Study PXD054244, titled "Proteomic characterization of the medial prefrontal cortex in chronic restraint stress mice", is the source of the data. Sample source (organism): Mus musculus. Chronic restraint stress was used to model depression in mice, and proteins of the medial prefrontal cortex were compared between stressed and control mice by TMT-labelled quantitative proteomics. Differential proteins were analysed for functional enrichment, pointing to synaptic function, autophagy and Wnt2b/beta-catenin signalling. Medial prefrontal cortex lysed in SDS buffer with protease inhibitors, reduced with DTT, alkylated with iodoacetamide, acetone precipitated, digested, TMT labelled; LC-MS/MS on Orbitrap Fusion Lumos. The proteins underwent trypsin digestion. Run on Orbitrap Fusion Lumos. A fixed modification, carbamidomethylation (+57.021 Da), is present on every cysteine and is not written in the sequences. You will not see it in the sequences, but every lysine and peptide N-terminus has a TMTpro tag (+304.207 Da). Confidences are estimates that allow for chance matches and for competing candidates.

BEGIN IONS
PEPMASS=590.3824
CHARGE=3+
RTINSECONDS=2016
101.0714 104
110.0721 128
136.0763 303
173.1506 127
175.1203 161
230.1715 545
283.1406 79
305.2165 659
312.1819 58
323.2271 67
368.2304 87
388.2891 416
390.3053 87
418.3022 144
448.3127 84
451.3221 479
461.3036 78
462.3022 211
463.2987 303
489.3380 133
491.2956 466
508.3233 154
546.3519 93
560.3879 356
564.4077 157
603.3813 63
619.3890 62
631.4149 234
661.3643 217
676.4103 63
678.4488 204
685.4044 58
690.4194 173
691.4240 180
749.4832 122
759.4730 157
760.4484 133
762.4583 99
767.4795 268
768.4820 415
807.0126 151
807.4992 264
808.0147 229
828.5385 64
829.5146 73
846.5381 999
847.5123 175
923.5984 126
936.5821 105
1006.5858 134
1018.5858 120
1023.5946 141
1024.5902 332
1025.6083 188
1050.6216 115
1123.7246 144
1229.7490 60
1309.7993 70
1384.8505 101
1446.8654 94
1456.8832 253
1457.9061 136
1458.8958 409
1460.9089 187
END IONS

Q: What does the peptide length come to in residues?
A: The peptide is 7 residues long.

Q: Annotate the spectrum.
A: 846.5381: y5, 305.2165: tag ion, 451.3221: y1, 491.2956: b1, 463.2987: a1, 631.4149: y6-17^2, 462.3022: b2^2, 678.4488: y3, 564.4077: y2, 923.5984: b2, 749.4832: y4, 546.3519: b4^2, 283.1406: int(PAN), 829.5146: y5-17

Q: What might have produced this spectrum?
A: WKPANLK
How sure: very strong, 99%

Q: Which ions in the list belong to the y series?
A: y1, y2, y3, y4 and y5.

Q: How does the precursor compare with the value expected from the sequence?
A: The mass error is +4.1 ppm, as the calculated m/z is 590.3800.

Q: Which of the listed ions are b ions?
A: b1, b2 and b4.